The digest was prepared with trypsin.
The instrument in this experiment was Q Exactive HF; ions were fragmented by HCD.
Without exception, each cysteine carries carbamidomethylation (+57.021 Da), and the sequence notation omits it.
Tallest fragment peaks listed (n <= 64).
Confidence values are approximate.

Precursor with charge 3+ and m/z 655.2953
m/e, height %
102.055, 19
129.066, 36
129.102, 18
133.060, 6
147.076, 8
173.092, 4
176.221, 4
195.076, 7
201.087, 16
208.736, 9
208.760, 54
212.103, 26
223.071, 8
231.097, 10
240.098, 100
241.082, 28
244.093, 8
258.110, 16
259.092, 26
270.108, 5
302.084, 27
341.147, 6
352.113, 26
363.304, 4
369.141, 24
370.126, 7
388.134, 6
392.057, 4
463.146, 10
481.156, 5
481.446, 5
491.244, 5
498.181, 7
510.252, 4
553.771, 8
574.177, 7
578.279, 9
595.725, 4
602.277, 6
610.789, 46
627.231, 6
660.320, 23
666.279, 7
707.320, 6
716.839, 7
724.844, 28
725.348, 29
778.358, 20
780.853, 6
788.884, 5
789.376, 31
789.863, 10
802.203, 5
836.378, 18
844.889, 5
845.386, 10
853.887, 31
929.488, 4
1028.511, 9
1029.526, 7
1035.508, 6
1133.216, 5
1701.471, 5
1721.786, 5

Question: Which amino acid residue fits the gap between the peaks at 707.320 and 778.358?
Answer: Taking the difference yields 71.038, in agreement with alanine (A), residue mass 71.037.

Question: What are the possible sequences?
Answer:
1. EQEEEVNAEKAESKTEN 0.99

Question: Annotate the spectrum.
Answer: {"a1": 102.055, "y1": 133.060, "internal-AE-CO": 173.092, "internal-AE": 201.087, "internal-TE": 231.097, "b2-H2O": 240.098, "b2-NH3": 241.082, "y2-H2O": 244.093, "b2": 258.110, "internal-EE": 259.092, "b3-H2O": 369.141, "b3-NH3": 370.126, "internal-EEE": 388.134, "y4": 491.244, "b4-H2O": 498.181, "y10 2+": 553.771, "y5": 578.279, "y11-NH3 2+": 602.277, "y11 2+": 610.789, "b5-H2O": 627.231, "y12 2+": 660.320, "y6": 707.320, "y13 2+": 724.844, "y13 2+ M+1": 725.348, "y7": 778.358, "y14-NH3 2+": 780.853, "y14 2+": 789.376, "y15-H2O 2+": 844.889, "y15-NH3 2+": 845.386, "y15 2+": 853.887, "y9": 1035.508}

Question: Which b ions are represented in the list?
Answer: b2.

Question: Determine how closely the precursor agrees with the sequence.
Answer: By calculation the m/z is 655.2958, which means an error of -0.7 ppm.